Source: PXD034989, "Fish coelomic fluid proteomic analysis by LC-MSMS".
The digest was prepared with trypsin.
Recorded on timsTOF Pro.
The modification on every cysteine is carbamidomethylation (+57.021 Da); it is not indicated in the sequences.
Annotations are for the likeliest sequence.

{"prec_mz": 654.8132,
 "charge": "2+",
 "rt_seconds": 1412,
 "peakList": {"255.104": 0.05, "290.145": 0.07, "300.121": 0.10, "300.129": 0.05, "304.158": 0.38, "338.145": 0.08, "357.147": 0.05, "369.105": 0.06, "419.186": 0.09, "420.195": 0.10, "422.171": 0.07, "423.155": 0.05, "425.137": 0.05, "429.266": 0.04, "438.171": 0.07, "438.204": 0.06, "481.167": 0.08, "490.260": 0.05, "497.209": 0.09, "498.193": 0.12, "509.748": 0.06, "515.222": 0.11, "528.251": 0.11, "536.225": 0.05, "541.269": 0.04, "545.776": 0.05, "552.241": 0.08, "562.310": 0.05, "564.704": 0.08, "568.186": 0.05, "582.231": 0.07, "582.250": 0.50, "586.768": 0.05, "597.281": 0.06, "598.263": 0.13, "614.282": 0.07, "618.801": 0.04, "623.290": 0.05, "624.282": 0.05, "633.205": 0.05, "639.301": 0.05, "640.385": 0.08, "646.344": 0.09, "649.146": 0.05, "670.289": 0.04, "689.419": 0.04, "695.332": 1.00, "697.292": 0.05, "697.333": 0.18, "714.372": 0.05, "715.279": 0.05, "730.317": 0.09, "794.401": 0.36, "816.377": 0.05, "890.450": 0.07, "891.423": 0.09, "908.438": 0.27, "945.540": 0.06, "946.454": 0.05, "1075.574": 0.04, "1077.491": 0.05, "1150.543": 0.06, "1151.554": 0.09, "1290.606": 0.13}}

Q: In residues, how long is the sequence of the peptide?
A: The peptide has 12 residues.

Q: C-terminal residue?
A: R, arginine.

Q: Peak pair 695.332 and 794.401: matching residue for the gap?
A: With a residue mass of 99.068, valine (V) matches the gap of 99.069.

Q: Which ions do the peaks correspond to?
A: y(5)+ 695.33, y(4)+ 582.25, y(2)+ 304.16, y(6)+ 794.40, y(7)+ 908.44, b(6)-NH3+ 498.19, b(6)+ 515.22, y(7)-NH3+ 891.42, b(6)-H2O+ 497.21, y(3)+ 419.19, b(9)+ 890.45, b(7)+ 614.28, y(10)+ 1150.54, y(8)-H2O++ 509.75, int GGQN 357.15, b(4)-H2O+ 255.10, int GQN 300.13, int NVLY 490.26

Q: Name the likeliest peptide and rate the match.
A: TGGGQNVLYDER
ID confidence: secure, 99%

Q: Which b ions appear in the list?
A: b6, b7 and b9.

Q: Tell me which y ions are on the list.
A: y2, y3, y4, y5, y6, y7 and y10.

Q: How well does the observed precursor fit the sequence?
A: m/z (calc) = 654.8126; error = +1.0 ppm.